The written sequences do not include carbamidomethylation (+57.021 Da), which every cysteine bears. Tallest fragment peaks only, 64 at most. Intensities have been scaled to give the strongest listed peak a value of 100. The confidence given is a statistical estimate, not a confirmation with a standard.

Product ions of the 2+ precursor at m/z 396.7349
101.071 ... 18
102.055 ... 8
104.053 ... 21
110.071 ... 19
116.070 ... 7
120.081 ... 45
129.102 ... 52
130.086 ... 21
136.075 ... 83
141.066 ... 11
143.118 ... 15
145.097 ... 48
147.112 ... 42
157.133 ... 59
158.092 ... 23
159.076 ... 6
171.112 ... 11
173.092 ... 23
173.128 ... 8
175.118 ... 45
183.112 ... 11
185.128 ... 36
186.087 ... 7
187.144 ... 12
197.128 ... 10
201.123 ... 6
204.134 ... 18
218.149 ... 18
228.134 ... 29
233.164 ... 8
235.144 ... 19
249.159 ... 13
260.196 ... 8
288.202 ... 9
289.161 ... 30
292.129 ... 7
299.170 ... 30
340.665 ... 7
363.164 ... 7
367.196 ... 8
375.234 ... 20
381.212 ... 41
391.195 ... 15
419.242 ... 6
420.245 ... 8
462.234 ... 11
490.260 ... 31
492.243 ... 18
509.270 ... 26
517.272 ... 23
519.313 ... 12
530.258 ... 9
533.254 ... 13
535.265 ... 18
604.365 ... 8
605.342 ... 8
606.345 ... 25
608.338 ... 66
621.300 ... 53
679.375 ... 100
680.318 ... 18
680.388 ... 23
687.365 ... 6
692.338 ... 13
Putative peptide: IAVQYAK
Est. probability: 95%
Calculated mass: 791.4541 Da
Precursor error: +1.4 ppm
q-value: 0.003
Observed mass: 791.455 Da
Residues whose order the peaks leave open: none
Identified fragments: 679.375 [y6], 136.075 [immonium Y], 608.338 [y5], 157.133 [a2], 129.102 [y1-H2O], 147.112 [y1], 381.212 [y3], 185.128 [b2], 299.170 [internal AVQ], 509.270 [y4], 130.086 [y1-NH3], 101.071 [immonium Q], 492.243 [y4-NH3], 218.149 [y2], 391.195 [internal VQY], 462.234 [internal AVQY], 363.164 [internal QYA], 201.123 [y2-NH3]
Further peaks fit a co-eluting peptide: TAMDLSR (2+, m/z 397.20): 173.092 [b2], 175.118 [y1], 375.234 [y3], 490.260 [y4], 621.300 [y5], 692.338 [y6]

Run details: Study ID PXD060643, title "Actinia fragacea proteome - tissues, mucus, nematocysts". This one is from Actinia fragacea. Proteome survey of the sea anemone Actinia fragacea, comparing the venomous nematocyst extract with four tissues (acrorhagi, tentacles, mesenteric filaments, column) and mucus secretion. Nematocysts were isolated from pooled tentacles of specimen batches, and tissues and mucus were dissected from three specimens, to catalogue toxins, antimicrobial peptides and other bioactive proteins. Sample details: material: nematocysts; extract: SDT buffer protein extract, trypsin digest. The sample was digested using trypsin. MS used: Q Exactive HF.